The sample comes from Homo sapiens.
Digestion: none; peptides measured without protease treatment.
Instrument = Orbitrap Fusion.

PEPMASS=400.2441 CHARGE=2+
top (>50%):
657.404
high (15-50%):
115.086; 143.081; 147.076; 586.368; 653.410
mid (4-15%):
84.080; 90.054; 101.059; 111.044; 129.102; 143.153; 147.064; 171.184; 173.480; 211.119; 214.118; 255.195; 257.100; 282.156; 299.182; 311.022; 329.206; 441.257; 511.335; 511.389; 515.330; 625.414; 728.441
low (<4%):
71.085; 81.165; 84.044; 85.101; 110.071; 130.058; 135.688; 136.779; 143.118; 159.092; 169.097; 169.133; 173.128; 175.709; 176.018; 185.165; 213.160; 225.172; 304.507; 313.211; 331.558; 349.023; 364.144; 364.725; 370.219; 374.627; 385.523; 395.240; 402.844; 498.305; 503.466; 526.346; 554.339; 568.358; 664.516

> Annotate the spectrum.
90.054  y(1)
115.086  a(2)
143.081  b(2)
147.076  y(2)
185.165  internal-LV-CO
213.160  internal-LV
214.118  b(3)
299.182  internal-AAR
329.206  y(7)^2
364.725  y(8)^2
370.219  internal-AAAR
441.257  b(5)
498.305  y(5)-NH3
515.330  y(5)
526.346  a(6)
554.339  b(6)
586.368  y(6)
625.414  a(7)
653.410  b(7)
657.404  y(7)
728.441  y(8)

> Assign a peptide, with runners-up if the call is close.
AAAARLVGA (very high, 99%)

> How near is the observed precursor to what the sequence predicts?
Against the calculated m/z of 400.2429, the error is +3.1 ppm.